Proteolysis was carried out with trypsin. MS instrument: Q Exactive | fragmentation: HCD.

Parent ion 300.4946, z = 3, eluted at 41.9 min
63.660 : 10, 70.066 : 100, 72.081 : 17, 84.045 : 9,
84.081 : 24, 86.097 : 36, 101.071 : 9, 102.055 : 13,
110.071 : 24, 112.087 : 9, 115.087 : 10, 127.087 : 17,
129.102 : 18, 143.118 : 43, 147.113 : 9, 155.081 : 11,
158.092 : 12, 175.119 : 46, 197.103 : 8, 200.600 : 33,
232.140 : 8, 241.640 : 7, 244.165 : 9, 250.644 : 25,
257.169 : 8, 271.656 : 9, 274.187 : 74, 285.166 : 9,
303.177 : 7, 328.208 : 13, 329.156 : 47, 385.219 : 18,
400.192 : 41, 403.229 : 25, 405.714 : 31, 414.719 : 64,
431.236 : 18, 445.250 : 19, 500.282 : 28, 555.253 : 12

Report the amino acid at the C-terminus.
Arginine [R].

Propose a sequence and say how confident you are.
AGRDPEVR
Chance of being right: 99%
Competing matches: none close

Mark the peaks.
175.119 -> y1+, 274.187 -> y2+, 403.229 -> y3+, 500.282 -> y4+, 250.644 -> y4++, 414.719 -> y7++, 285.166 -> b3+, 400.192 -> b4+, 200.600 -> b4++, 158.092 -> y1-NH3+, 385.219 -> y3-H2O+, 241.640 -> y4-H2O++, 405.714 -> y7-H2O++, 101.071 -> a2+, 257.169 -> a3+, 329.156 -> GRD internal, 70.066 -> immonium P, 72.081 -> immonium V, 84.045 -> immonium E-H2O, 102.055 -> immonium E, 112.087 -> immonium R-NH3

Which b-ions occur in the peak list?
b3 and b4.

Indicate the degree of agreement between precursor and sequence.
Since the calculated m/z is 300.4946, the error works out to -0.1 ppm.

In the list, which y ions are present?
y1, y2, y3, y4 and y7.